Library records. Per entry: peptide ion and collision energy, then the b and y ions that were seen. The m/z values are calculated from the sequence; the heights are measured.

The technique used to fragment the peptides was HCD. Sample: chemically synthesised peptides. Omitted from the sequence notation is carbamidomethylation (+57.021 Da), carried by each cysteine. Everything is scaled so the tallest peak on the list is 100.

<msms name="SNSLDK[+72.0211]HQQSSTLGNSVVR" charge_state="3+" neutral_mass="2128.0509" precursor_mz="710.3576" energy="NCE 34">
<peak_list>
  <Peak productMz="175.119" int="51" ann="y1"/>
  <Peak productMz="202.082" int="68" ann="b2"/>
  <Peak productMz="274.187" int="7" ann="y2"/>
  <Peak productMz="289.114" int="18" ann="b3"/>
  <Peak productMz="460.288" int="11" ann="y4"/>
  <Peak productMz="574.331" int="20" ann="y5"/>
  <Peak productMz="631.352" int="100" ann="y6"/>
  <Peak productMz="706.866" int="18" ann="y13^2"/>
  <Peak productMz="744.436" int="45" ann="y7"/>
  <Peak productMz="806.924" int="11" ann="y14^2"/>
  <Peak productMz="845.484" int="42" ann="y8"/>
  <Peak productMz="864.437" int="26" ann="y15^2"/>
  <Peak productMz="920.979" int="10" ann="y16^2"/>
  <Peak productMz="932.516" int="27" ann="y9"/>
  <Peak productMz="964.495" int="16" ann="y17^2"/>
  <Peak productMz="1019.548" int="51" ann="y10"/>
  <Peak productMz="1147.607" int="19" ann="y11"/>
  <Peak productMz="1275.665" int="25" ann="y12"/>
</peak_list>
</msms>

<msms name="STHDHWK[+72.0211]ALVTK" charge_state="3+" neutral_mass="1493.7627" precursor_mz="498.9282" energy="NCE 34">
<peak_list>
  <Peak productMz="147.113" int="70" ann="y1"/>
  <Peak productMz="189.087" int="21" ann="b2"/>
  <Peak productMz="221.090" int="1" ann="b4^2"/>
  <Peak productMz="248.160" int="92" ann="y2"/>
  <Peak productMz="289.620" int="7" ann="b5^2"/>
  <Peak productMz="326.146" int="9" ann="b3"/>
  <Peak productMz="347.229" int="29" ann="y3"/>
  <Peak productMz="366.237" int="1" ann="y6^2"/>
  <Peak productMz="382.659" int="3" ann="b6^2"/>
  <Peak productMz="441.173" int="25" ann="b4"/>
  <Peak productMz="459.276" int="11" ann="y7^2"/>
  <Peak productMz="460.313" int="20" ann="y4"/>
  <Peak productMz="482.717" int="69" ann="b7^2"/>
  <Peak productMz="518.236" int="100" ann="b8^2"/>
  <Peak productMz="527.806" int="8" ann="y8^2"/>
  <Peak productMz="531.350" int="55" ann="y5"/>
  <Peak productMz="574.778" int="14" ann="b9^2"/>
  <Peak productMz="578.232" int="36" ann="b5"/>
  <Peak productMz="585.319" int="14" ann="y9^2"/>
  <Peak productMz="653.849" int="28" ann="y10^2"/>
  <Peak productMz="704.373" int="4" ann="y11^2"/>
  <Peak productMz="731.466" int="41" ann="y6"/>
  <Peak productMz="764.311" int="17" ann="b6"/>
  <Peak productMz="917.545" int="20" ann="y7"/>
  <Peak productMz="964.427" int="14" ann="b7"/>
  <Peak productMz="1035.464" int="42" ann="b8"/>
  <Peak productMz="1054.604" int="8" ann="y8"/>
  <Peak productMz="1148.548" int="17" ann="b9"/>
  <Peak productMz="1169.631" int="4" ann="y9"/>
</peak_list>
</msms>

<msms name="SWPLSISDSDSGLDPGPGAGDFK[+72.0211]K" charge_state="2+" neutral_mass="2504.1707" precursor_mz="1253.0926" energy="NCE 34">
<peak_list>
  <Peak productMz="147.113" int="28" ann="y1"/>
  <Peak productMz="274.119" int="26" ann="b2"/>
  <Peak productMz="371.171" int="15" ann="b3"/>
  <Peak productMz="484.255" int="26" ann="b4"/>
  <Peak productMz="571.287" int="26" ann="b5"/>
  <Peak productMz="666.346" int="23" ann="y5"/>
  <Peak productMz="684.372" int="16" ann="b6"/>
  <Peak productMz="771.404" int="14" ann="b7"/>
  <Peak productMz="891.457" int="11" ann="y8"/>
  <Peak productMz="1045.531" int="100" ann="y10"/>
  <Peak productMz="1821.814" int="26" ann="y18"/>
</peak_list>
</msms>

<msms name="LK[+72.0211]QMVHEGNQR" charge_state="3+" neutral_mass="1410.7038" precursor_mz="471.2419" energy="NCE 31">
<peak_list>
  <Peak productMz="175.119" int="20" ann="y1"/>
  <Peak productMz="302.146" int="3" ann="y5^2"/>
  <Peak productMz="303.178" int="5" ann="y2"/>
  <Peak productMz="314.207" int="39" ann="b2"/>
  <Peak productMz="370.675" int="68" ann="y6^2"/>
  <Peak productMz="405.221" int="9" ann="b6^2"/>
  <Peak productMz="417.220" int="7" ann="y3"/>
  <Peak productMz="420.210" int="15" ann="y7^2"/>
  <Peak productMz="442.266" int="22" ann="b3"/>
  <Peak productMz="469.742" int="5" ann="b7^2"/>
  <Peak productMz="474.242" int="59" ann="y4"/>
  <Peak productMz="485.730" int="35" ann="y8^2"/>
  <Peak productMz="549.759" int="34" ann="y9^2"/>
  <Peak productMz="555.274" int="1" ann="b9^2"/>
  <Peak productMz="573.307" int="6" ann="b4"/>
  <Peak productMz="603.284" int="79" ann="y5"/>
  <Peak productMz="619.303" int="1" ann="b10^2"/>
  <Peak productMz="649.817" int="100" ann="y10^2"/>
  <Peak productMz="672.375" int="9" ann="b5"/>
  <Peak productMz="740.343" int="65" ann="y6"/>
  <Peak productMz="839.412" int="34" ann="y7"/>
  <Peak productMz="970.452" int="20" ann="y8"/>
  <Peak productMz="1098.511" int="2" ann="y9"/>
  <Peak productMz="1109.541" int="1" ann="b9"/>
</peak_list>
</msms>

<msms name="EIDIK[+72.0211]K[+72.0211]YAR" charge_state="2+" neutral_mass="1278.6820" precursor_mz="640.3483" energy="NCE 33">
<peak_list>
  <Peak productMz="175.119" int="20" ann="y1"/>
  <Peak productMz="243.134" int="7" ann="b2"/>
  <Peak productMz="246.156" int="14" ann="y2"/>
  <Peak productMz="358.161" int="11" ann="b3"/>
  <Peak productMz="405.229" int="13" ann="y5^2"/>
  <Peak productMz="409.219" int="33" ann="y3"/>
  <Peak productMz="461.771" int="4" ann="y6^2"/>
  <Peak productMz="471.245" int="1" ann="b4"/>
  <Peak productMz="519.285" int="1" ann="y7^2"/>
  <Peak productMz="575.827" int="1" ann="y8^2"/>
  <Peak productMz="609.336" int="63" ann="y4"/>
  <Peak productMz="671.361" int="1" ann="b5"/>
  <Peak productMz="809.452" int="100" ann="y5"/>
  <Peak productMz="922.536" int="33" ann="y6"/>
  <Peak productMz="1037.563" int="100" ann="y7"/>
  <Peak productMz="1150.647" int="1" ann="y8"/>
</peak_list>
</msms>

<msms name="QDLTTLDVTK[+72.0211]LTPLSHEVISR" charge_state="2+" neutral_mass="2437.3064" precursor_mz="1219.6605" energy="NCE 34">
<peak_list>
  <Peak productMz="175.119" int="15" ann="y1"/>
  <Peak productMz="244.093" int="25" ann="b2"/>
  <Peak productMz="262.151" int="8" ann="y2"/>
  <Peak productMz="357.177" int="16" ann="b3"/>
  <Peak productMz="375.235" int="9" ann="y3"/>
  <Peak productMz="458.225" int="9" ann="b4"/>
  <Peak productMz="474.303" int="15" ann="y4"/>
  <Peak productMz="740.405" int="9" ann="y6"/>
  <Peak productMz="787.383" int="7" ann="b7"/>
  <Peak productMz="826.473" int="5" ann="y14^2"/>
  <Peak productMz="827.437" int="15" ann="y7"/>
  <Peak productMz="1037.574" int="100" ann="y9"/>
  <Peak productMz="1098.118" int="5" ann="y19^2"/>
  <Peak productMz="1138.621" int="61" ann="y10"/>
  <Peak productMz="1251.706" int="51" ann="y11"/>
  <Peak productMz="1451.822" int="33" ann="y12"/>
  <Peak productMz="1552.869" int="56" ann="y13"/>
  <Peak productMz="1651.938" int="19" ann="y14"/>
  <Peak productMz="1766.965" int="29" ann="y15"/>
</peak_list>
</msms>